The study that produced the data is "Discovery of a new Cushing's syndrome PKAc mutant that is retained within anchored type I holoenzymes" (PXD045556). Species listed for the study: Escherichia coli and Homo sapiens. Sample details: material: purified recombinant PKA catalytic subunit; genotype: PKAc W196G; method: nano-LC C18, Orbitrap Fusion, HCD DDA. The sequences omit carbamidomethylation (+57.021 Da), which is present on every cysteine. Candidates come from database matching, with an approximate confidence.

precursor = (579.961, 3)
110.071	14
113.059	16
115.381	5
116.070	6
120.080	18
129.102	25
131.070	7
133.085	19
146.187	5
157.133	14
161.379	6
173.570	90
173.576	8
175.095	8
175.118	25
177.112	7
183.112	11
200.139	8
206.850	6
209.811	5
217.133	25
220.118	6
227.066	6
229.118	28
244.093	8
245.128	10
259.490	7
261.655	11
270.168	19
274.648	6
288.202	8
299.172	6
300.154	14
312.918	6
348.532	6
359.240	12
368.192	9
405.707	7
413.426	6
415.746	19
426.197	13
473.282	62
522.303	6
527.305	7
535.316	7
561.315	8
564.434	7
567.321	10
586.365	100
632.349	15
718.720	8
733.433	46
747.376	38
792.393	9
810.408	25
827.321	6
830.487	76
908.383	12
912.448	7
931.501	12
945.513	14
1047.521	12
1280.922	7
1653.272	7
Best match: AKGQS[Phospho]LQDPFLNALR (99%)
Formula: C73H121N22O25P
Intensity explained: 49%
Neutral mass: 1736.861 Da
Annotation:
110.071	14 [n/a]
113.059	16 [n/a]
115.381	5 [n/a]
116.070	6 [n/a]
120.080	18 [b3-H2O++]
129.102	25 [n/a]
131.070	7 [n/a]
133.085	19 [n/a]
146.187	5 [n/a]
157.133	14 [n/a]
161.379	6 [n/a]
173.570	90 [n/a]
173.576	8 [n/a]
175.095	8 [n/a]
175.118	25 [y1+]
177.112	7 [n/a]
183.112	11 [b2-NH3+]
200.139	8 [b2+]
206.850	6 [n/a]
209.811	5 [n/a]
217.133	25 [int. PF-CO]
220.118	6 [n/a]
227.066	6 [n/a]
229.118	28 [n/a]
244.093	8 [int. QD]
245.128	10 [int. PF]
259.490	7 [n/a]
261.655	11 [n/a]
270.168	19 [n/a]
274.648	6 [n/a]
288.202	8 [y2+]
299.172	6 [int. LNA]
300.154	14 [n/a]
312.918	6 [n/a]
348.532	6 [n/a]
359.240	12 [y3+]
368.192	9 [b4-NH3+]
405.707	7 [b8-H3PO4++]
413.426	6 [n/a]
415.746	19 [y7++]
426.197	13 [n/a]
473.282	62 [y4+]
522.303	6 [n/a]
527.305	7 [n/a]
535.316	7 [n/a]
561.315	8 [n/a]
564.434	7 [n/a]
567.321	10 [b6-H3PO4+]
586.365	100 [y5+]
632.349	15 [n/a]
718.720	8 [n/a]
733.433	46 [y6+]
747.376	38 [n/a]
792.393	9 [n/a]
810.408	25 [b8-H3PO4+]
827.321	6 [n/a]
830.487	76 [y7+]
908.383	12 [b8+]
912.448	7 [n/a]
931.501	12 [n/a]
945.513	14 [y8+]
1047.521	12 [n/a]
1280.922	7 [n/a]
1653.272	7 [n/a]